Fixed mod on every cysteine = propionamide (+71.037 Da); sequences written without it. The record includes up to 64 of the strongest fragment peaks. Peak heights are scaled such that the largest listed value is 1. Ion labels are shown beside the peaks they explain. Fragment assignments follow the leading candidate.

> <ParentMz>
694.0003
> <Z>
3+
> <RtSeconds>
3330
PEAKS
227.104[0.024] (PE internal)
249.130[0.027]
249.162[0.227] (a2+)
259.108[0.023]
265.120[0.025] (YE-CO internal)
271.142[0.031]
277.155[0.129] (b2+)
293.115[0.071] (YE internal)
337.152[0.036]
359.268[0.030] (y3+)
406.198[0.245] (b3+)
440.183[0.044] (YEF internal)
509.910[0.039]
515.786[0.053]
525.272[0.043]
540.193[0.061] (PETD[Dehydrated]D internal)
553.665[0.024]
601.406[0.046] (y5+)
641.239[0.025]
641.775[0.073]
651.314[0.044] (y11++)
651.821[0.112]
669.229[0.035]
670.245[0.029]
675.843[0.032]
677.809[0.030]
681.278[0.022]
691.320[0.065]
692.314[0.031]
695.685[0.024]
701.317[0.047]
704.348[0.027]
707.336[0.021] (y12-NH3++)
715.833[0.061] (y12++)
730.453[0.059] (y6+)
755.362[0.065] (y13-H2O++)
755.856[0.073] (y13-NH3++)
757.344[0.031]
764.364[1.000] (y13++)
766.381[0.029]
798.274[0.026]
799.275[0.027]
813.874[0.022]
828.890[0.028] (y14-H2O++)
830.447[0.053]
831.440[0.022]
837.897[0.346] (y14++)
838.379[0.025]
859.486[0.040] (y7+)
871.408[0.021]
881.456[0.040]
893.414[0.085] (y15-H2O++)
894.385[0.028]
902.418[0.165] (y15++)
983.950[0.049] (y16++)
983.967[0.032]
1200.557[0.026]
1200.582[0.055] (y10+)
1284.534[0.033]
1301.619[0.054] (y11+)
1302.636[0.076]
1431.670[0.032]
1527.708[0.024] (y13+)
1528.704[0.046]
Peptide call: IYEFPETD[Dehydrated]DEEENKLVK - less likely, 30%; else IYEFPETDD[Dehydrated]EEENKLVK - less likely, 30%; else IYEFPETDDE[Dehydrated]EENKLVK - less likely, 25%; else IYEFPET[Dehydrated]DDEEENKLVK - less likely, 5%
The doubt is over which residue is modified.
Taxon: Homo sapiens

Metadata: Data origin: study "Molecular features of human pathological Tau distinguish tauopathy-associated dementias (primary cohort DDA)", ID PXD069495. The sample analysed here came from Homo sapiens. The proteins were cleaved with trypsin. Instrument: timsTOF Pro.